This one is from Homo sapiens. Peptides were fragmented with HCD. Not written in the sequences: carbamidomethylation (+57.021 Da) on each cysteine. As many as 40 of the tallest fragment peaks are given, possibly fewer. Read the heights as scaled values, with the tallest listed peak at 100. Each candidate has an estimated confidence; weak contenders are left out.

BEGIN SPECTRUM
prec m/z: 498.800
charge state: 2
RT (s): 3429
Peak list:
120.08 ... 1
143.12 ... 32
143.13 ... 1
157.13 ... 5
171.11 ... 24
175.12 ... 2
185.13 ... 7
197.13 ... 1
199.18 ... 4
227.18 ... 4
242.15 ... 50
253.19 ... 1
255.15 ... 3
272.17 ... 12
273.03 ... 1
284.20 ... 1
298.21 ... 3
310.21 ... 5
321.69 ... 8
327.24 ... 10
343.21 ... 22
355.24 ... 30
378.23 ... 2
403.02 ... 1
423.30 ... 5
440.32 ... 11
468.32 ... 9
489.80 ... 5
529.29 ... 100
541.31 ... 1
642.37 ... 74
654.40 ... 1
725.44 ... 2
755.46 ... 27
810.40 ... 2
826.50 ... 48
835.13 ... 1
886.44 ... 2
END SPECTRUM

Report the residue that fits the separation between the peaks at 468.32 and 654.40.
Taking the difference yields 186.08, in agreement with tryptophan (W), residue mass 186.08.

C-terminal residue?
Residue: arginine (R).

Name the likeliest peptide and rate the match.
1. GIALLWAPR (confidence 90%)

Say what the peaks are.
a2 143.12 | int(IA-CO) 157.13 | b2 171.11 | y1 175.12 | int(IA) 185.13 | int(LL-CO) 199.18 | int(LL) 227.18 | b3 242.15 | y2-NH3 255.15 | y2 272.17 | int(IAL) 298.21 | y5^2 321.69 | a4 327.24 | y3 343.21 | b4 355.24 | y6^2 378.23 | a5 440.32 | b5 468.32 | precursor-H2O^2 489.80 | y4 529.29 | y5 642.37 | b6 654.40 | b7 725.44 | y6 755.46 | y7 826.50